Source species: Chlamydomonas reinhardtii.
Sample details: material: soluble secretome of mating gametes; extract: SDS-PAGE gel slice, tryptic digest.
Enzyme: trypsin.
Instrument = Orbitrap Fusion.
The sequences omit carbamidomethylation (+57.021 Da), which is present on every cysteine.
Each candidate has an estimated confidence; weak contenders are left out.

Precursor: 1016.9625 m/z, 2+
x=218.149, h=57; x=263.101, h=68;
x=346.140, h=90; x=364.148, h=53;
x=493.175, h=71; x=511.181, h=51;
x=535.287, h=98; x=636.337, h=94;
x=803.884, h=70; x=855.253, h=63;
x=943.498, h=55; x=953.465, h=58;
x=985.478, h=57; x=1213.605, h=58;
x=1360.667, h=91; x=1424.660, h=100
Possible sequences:
  DFTM[Oxidation]VFDAM[Oxidation]HAVTGPYAK [good]
Monoisotopic mass: 2031.9070 Da | Bonds covered: 7 of 17 | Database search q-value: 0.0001 | Protein match: phosphoglucomutase (alpha-D-glucose-1,6-bisphosphate-dependent) (CHLRE_06g278210v5, A8J8Z1) | Residues: 251-268
Peak labels: 535.287 [y_5]; 636.337 [y_6]; 346.140 [b_3-H2O]; 493.175 [b_4-H2O]; 263.101 [b_2]; 218.149 [y_2]; 943.498 [y_9]; 364.148 [b_3]; 511.181 [b_4]